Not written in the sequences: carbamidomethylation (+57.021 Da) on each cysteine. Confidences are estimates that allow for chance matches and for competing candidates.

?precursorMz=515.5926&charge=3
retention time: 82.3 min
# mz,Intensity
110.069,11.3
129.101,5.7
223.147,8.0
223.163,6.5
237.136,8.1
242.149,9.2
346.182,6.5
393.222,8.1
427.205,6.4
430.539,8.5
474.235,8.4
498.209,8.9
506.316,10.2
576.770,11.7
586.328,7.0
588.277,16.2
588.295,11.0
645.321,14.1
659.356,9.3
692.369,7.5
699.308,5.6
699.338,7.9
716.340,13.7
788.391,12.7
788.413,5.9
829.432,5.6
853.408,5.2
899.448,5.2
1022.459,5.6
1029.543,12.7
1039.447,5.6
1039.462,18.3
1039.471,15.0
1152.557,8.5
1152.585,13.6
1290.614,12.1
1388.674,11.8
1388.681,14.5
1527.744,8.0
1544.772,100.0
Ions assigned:
  346.18 y3 +NGR
  474.24 y4 +Q
  588.28 y5 +N
  716.34 y6 +Q
  853.41 y7 +H
  427.21 y7²⁺
  1039.46 y9 +GE
  1152.56 y10 +I
  576.77 y10²⁺
  645.32 y11²⁺ +H
  430.54 y11³⁺
  1388.68 y12 +V
  393.22 b4
  506.32 b5 +I
  692.37 b7 +GE
  829.43 b8 +H
  699.31 y6-NH3
  1022.46 y9-NH3
  129.10 a2
  110.07 immonium H
Match: GVVHIGEHQNQNGR
Conf.: confident
Modified residues: none
Calculated mass: 1543.7604 Da
Organism: Helicobacter pylori
Neutral mass: 1543.756 Da

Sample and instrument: Conditions of this sample: organism: Helicobacter pylori. Protease: trypsin.